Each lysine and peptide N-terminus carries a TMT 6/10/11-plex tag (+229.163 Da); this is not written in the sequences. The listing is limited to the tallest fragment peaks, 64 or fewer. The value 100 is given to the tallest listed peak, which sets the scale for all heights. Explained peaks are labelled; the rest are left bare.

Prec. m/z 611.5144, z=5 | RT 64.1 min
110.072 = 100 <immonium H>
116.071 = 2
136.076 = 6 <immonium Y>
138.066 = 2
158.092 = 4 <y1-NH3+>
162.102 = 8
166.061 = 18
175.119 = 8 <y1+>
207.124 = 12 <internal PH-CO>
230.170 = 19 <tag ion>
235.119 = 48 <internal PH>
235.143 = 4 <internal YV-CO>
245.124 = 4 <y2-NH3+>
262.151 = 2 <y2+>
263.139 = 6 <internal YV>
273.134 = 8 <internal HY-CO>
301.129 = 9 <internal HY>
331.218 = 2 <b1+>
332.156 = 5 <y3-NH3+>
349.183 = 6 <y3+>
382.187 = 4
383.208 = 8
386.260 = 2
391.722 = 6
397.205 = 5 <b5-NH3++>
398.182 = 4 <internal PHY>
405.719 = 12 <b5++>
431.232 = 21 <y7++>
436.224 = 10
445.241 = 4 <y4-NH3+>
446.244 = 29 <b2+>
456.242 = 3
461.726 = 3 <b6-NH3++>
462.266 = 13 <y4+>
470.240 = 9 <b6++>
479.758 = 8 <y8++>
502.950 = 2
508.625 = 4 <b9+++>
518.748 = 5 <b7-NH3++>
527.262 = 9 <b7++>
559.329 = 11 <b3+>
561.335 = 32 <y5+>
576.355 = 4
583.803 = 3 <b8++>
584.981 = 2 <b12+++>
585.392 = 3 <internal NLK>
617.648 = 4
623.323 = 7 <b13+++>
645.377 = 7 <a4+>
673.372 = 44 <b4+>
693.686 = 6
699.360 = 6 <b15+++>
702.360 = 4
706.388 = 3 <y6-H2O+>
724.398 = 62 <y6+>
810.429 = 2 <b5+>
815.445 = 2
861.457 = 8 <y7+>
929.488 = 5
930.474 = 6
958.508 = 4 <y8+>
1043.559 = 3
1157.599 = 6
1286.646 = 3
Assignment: TDLNHENLKGGDDLDPHYVLSSR (99%)
PTMs: only the fixed ones
Formula: C126[13C]8H211N35[15N]2O44
Calculated mass: 3052.5620 Da
Share of listed intensity explained: 84%
Taxon: Equus caballus

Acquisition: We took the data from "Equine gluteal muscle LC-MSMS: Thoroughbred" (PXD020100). The sample comes from Equus caballus. Snap-frozen gluteus medius lysed in RIPA with protease inhibitors, FASP trypsin digestion, TMT11 labelling, fractionation, 125 min PepMap RSLC nanoLC, Q Exactive HF-X, top-20 HCD (120k MS1, 45k MS2). Experimental condition: strain: Thoroughbred; material: gluteus medius muscle; mixed groups: 5 RER-susceptible and 5 control horses in one TMT11 multiplex. The enzyme used for digestion was trypsin.